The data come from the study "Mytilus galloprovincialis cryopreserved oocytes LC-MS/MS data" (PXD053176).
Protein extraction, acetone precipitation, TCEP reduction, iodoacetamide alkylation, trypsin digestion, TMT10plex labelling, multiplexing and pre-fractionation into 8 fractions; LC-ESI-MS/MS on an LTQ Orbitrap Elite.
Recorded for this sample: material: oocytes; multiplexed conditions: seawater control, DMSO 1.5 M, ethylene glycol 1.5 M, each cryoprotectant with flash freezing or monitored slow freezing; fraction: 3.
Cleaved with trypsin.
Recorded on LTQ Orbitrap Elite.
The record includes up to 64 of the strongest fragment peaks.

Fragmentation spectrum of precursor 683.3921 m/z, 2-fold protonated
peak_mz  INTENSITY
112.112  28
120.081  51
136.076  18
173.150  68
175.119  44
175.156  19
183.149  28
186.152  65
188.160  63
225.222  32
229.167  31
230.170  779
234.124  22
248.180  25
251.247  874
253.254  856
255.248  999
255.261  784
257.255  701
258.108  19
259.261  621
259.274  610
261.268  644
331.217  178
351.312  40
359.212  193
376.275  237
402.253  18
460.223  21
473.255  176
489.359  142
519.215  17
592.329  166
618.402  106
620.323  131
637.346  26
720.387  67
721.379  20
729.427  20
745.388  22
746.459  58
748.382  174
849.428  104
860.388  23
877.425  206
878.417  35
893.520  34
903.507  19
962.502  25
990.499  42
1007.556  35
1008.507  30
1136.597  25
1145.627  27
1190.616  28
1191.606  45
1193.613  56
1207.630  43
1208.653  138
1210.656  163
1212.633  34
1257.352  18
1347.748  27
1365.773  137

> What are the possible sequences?
(tmt)-ENFQEIK(tmt)
Match probability: 99%
Not ruled out: n/a

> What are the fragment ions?
ion	m/z
imm(F)	120.081
tag ion	230.170
a(1)	331.217
b(1)	359.212
y(1)	376.275
b(2)	473.255
y(2)	489.359
a(3)	592.329
y(3)	618.402
b(3)	620.323
a(4)	720.387
y(4)-NH3	729.427
y(4)	746.459
b(4)	748.382
a(5)	849.428
b(5)	877.425
y(5)	893.520
b(6)	990.499
parent	1365.773

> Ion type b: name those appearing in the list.
b1, b2, b3, b4, b5 and b6.

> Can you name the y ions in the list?
y1, y2, y3, y4 and y5.

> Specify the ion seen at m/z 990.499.
It is b(6) at m/z 990.499: the first 6 residues (ENFQEI), charge 1+.

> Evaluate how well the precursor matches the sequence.
Compared with the calculated m/z (683.3926), the error amounts to -0.7 ppm.